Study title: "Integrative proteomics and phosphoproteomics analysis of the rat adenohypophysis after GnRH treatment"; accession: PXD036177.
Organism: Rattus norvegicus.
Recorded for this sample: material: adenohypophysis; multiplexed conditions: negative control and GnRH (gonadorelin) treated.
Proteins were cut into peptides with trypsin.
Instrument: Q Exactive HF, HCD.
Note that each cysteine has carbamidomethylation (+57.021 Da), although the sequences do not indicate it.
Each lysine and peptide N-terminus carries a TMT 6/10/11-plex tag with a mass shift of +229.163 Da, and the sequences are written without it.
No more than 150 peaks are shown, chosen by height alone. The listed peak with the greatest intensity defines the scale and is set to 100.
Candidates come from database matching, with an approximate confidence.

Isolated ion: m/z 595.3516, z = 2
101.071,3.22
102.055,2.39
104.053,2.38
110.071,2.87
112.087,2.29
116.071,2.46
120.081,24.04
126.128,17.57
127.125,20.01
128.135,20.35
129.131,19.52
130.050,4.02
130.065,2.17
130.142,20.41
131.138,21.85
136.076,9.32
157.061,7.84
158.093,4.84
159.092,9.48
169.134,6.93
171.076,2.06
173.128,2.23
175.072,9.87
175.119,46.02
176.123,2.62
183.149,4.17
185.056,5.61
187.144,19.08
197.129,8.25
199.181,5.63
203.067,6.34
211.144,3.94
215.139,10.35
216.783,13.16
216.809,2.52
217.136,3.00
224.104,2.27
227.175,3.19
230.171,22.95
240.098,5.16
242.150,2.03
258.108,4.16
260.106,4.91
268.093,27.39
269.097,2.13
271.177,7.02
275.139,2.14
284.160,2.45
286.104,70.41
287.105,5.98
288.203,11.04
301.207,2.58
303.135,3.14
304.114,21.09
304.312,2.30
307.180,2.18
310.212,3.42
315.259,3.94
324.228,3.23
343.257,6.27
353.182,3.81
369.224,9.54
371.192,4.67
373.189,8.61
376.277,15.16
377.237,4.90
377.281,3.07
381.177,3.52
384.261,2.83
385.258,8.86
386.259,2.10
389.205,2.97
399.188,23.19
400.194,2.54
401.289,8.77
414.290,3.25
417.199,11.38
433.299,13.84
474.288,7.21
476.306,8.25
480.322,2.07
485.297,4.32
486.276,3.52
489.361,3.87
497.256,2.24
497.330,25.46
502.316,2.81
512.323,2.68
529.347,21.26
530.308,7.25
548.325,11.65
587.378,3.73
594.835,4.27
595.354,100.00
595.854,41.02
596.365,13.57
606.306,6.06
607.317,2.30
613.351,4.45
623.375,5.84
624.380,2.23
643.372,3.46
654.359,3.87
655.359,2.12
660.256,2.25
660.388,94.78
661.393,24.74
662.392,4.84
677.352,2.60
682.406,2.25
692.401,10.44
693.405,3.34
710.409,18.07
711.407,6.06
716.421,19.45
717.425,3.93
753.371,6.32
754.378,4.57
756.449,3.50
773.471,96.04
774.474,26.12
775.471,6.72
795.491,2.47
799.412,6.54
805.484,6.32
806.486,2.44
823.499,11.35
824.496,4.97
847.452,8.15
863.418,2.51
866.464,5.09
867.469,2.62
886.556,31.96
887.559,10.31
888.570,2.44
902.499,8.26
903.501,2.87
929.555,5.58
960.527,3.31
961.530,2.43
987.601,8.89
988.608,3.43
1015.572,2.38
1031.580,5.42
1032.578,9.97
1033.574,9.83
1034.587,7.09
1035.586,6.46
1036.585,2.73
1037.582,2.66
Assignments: parent²⁺ 595.354, y1 175.119, parent²⁺ 13C 595.854, tag ion 230.171, tag reporter 131.138, tag reporter 130.142, tag reporter 128.135, tag reporter 127.125, tag reporter 129.131, b4 716.421, tag reporter 126.128, y2 288.203, immonium W 159.092, b5 902.499, y6 847.452, b2 474.288, y2-NH3 271.177, b1 343.257, y1-NH3 158.093, a1 315.259, b4 13C 717.425, b3 587.378, b5 13C 903.501, y1 13C 176.123, immonium E 102.055, immonium M 104.053, b6 1015.572, immonium R-NH3 112.087
Suggested sequence: LMLEWIR (confidence 0.90)
PTMs: only the fixed ones | Share of listed intensity explained: 29% | Bonds covered: 6 of 6 | From protein: Bq135360 (Saal1, Q7TP01) | Position in protein: 355-361 | Precursor neutral mass: 1188.689 Da